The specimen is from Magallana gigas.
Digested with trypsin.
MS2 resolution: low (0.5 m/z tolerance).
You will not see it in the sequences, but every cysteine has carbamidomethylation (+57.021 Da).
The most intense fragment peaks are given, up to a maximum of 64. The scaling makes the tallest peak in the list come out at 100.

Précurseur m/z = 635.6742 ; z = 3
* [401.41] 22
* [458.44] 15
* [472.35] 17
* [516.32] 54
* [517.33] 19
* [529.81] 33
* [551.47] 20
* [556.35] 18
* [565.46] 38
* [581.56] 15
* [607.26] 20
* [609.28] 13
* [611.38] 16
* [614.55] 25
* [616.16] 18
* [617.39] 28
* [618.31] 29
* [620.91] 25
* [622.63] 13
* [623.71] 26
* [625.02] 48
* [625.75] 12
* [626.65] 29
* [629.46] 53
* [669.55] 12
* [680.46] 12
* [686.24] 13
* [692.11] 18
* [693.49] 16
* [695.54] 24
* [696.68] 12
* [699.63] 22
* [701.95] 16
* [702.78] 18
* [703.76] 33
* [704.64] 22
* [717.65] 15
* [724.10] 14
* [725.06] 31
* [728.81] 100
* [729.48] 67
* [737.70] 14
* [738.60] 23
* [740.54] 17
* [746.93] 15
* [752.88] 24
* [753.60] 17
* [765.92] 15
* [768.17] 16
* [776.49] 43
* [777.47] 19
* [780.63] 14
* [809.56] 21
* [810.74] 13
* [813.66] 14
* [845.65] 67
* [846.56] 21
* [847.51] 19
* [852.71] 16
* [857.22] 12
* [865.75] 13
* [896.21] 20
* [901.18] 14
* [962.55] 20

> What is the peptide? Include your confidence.
1. LGDDRVSSLDAFLDLIR (very high, 99%)

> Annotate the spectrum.
y3 (401.41), b9++ (472.35), y4 (516.32), y4 iso1 (517.33), b10++ (529.81), b11++ (565.46), y5 (629.46), b13++ (695.54), b14++ or y13++ (752.88), y6 (776.49), y6 iso1 (777.47), b15++ (809.56), y7 (847.51), y8 (962.55)

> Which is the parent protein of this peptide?
Excitatory amino acid transporter 2 (CGI_10012016, K1PHK7), residues 171 to 187 (not unique: other genes encoding it, 2).

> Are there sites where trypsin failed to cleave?
Number missed: 1, directly after R5.

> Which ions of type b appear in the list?
b9, b10, b11, b13 and b15.